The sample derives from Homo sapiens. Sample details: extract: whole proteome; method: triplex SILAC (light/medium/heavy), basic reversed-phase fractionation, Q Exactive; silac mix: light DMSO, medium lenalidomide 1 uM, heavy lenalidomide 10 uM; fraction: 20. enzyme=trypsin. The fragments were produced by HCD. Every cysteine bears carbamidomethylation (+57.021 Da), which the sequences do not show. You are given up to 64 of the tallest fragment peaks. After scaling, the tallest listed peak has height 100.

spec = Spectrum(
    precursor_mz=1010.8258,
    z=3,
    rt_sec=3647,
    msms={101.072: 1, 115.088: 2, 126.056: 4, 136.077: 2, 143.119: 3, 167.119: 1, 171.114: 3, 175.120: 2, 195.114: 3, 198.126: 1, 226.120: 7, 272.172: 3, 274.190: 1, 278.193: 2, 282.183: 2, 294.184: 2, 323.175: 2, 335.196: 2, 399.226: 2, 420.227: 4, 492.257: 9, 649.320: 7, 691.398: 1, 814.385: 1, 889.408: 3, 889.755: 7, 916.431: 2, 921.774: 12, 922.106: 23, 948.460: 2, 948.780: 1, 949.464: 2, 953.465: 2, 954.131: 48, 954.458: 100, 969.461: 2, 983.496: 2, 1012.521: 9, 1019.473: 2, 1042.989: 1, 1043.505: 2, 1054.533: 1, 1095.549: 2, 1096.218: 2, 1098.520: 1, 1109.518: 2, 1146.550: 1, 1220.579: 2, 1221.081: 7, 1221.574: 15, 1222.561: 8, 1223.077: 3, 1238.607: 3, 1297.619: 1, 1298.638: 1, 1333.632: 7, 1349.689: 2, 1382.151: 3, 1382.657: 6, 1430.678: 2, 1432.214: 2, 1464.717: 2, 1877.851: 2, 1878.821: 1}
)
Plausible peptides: {"AVPPPQPQMFGEELPDAQDGEQPGPSRR": "90%"}
Calculated mass: 3029.4301 Da
Error: +8.4 ppm
Intensity explained: 31%
Bonds covered: 12 of 27
Protein match: RNA polymerase II subunit A C-terminal domain phosphatase (CTDP1, Q9Y5B0)
Protein's organism: Homo sapiens
Neutral mass: 3029.456 Da
Residues whose order the peaks leave open: A1-V2, P5-Q6, P7-M9, G11-D16, A17-Q18, G20-E21, P23-R27
Ion assignments:
Q immonium: 101.07
a2: 143.12
b2: 171.11
y1: 175.12
y6++: 335.20
y7++: 399.23
y9++: 492.26
y12++: 649.32
y25+++: 921.77
y25+++ M+1: 922.11
y18++: 969.46
y9: 983.50
y19++: 1042.99
y10: 1098.52
y22++: 1221.08
y22++ M+1: 1221.57
y12: 1297.62
y24++: 1333.63
y25++: 1382.15
y25++ M+1: 1382.66
y26++: 1430.68